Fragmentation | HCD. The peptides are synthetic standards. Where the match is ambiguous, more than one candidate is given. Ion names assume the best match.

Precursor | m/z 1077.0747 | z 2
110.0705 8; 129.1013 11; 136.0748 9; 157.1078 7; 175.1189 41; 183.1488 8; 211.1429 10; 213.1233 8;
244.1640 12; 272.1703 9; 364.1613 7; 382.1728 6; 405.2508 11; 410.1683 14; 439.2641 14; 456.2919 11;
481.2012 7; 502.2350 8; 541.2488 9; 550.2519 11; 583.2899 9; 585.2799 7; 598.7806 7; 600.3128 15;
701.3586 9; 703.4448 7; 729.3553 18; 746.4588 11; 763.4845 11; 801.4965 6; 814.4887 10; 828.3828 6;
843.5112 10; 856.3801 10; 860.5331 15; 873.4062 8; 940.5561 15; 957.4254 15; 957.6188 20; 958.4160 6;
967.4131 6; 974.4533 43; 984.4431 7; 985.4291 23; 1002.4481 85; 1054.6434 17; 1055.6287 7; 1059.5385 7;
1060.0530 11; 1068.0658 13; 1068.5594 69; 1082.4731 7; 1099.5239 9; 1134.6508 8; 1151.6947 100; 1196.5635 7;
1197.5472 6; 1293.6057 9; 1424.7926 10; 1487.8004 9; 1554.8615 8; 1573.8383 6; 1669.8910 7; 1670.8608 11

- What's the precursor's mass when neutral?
  By the relation M = (m/z − 1.00728) × 2, M is 2152.135 Da.

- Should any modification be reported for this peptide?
  No, none to report.

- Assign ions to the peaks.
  {"175.12": "y1", "456.29": "y4", "763.48": "y7", "860.53": "y8", "1054.64": "y10", "1151.69": "y11", "1424.79": "y14", "600.31": "b6", "729.36": "b7", "873.41": "b9", "1002.45": "b10", "550.25": "b11^2+", "1196.56": "b12", "598.78": "b12^2+", "1293.61": "b13", "157.11": "y1-H2O", "439.26": "y4-NH3", "746.46": "y7-NH3", "843.51": "y8-NH3", "940.56": "y9-NH3", "1134.65": "y11-NH3", "583.29": "b6-NH3", "856.38": "b9-NH3", "984.44": "b10-H2O", "985.43": "b10-NH3", "1082.47": "b11-NH3", "541.25": "b11-H2O^2+", "701.36": "a7", "974.45": "a10", "1068.07": "parent-H2O^2+", "1068.56": "parent-NH3^2+", "183.15": "int PL-CO", "211.14": "int PL", "405.25": "int PPPL"}

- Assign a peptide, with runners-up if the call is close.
  RGSLGEEGSEPPPPPPLPLAR (prob. 0.99)

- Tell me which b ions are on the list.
  b6, b7, b9, b10, b11, b12 and b13.

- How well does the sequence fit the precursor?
  The theoretical m/z is 1077.0711, which gives an error of +3.3 ppm.

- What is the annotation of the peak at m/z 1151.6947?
  Ion: y11. m/z: 1151.6947. Corresponds to the last 11 residues (PPPPPPLPLAR), charge 1+.